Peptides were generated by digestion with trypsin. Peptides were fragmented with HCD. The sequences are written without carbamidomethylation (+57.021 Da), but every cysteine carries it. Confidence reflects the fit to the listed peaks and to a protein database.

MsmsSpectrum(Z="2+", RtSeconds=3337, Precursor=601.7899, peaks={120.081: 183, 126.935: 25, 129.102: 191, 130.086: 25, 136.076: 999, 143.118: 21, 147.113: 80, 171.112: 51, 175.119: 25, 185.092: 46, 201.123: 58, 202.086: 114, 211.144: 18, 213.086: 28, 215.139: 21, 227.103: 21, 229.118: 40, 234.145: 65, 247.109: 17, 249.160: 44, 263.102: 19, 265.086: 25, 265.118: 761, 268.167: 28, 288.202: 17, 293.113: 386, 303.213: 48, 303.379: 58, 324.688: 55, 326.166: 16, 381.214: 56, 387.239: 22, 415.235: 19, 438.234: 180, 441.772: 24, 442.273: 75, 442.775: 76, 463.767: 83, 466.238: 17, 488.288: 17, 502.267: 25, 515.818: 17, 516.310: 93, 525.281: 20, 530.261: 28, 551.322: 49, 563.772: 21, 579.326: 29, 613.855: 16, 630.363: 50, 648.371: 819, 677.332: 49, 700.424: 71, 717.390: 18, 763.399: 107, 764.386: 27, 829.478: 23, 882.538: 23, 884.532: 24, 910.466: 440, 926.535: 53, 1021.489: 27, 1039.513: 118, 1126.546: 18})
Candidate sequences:
- YEFDPLGFSK, 0.99
PTMs: none; Molecular formula: C58H79N11O17; Precursor mass error: -0.2 ppm; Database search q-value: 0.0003; Measured neutral mass: 1201.565 Da
Ions assigned: y1 147.113, y2 234.145, y3 381.214, y4 438.234, y5 551.322, y6 648.371, y6^2 324.688, y7 763.399, y8 910.466, y9 1039.513, b2 293.113, y1-18 129.102, y1-17 130.086, y6-18 630.363, y9-18 1021.489, a2 265.118, int LG-28 143.118, int LG 171.112, int DP-28 185.092, int PL 211.144, int DP 213.086, int FD 263.102, int PLG 268.167, int PLGF 415.235, int PLGFS 502.267, F immonium 120.081, Y immonium 136.076